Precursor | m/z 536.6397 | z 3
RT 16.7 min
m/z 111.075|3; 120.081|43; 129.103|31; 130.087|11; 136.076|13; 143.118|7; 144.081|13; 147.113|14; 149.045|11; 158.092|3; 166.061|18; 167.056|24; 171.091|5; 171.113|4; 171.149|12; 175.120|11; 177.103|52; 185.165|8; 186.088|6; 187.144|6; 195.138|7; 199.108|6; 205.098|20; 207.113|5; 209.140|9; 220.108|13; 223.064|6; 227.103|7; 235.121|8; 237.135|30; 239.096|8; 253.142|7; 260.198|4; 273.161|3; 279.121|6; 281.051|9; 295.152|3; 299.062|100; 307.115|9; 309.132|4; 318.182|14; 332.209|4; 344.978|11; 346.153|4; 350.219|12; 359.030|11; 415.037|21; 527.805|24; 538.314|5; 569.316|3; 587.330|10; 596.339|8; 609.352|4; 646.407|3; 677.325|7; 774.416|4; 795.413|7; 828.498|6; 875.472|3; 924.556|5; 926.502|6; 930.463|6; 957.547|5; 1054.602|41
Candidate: GFIVHPEANRVQIK (0.99)
Modified residues: none
Chemical formula: C73H118N22O19
Calculated mass: 1606.8944 Da
Matched intensity: 37%
Protein's organism: Nitrospira moscoviensis
Peak assignments: F immonium = 120.08, y1-H2O = 129.10, y1-NH3 = 130.09, y1 = 147.11, a2 = 177.10, b2 = 205.10, y2 = 260.20, b3 = 318.18, internal-IVH = 350.22, y9^2+ = 527.81, y10-H2O^2+ = 587.33, y10^2+ = 596.34, y8 = 957.55, y9 = 1054.60

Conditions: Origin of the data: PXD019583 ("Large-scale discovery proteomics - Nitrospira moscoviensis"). The sample analysed here came from Nitrospira moscoviensis. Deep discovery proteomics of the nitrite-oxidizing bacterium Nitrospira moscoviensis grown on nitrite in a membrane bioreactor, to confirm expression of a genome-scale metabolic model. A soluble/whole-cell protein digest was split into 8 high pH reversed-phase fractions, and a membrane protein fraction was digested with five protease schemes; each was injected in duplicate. Enzyme: trypsin. Recorded on Q Exactive.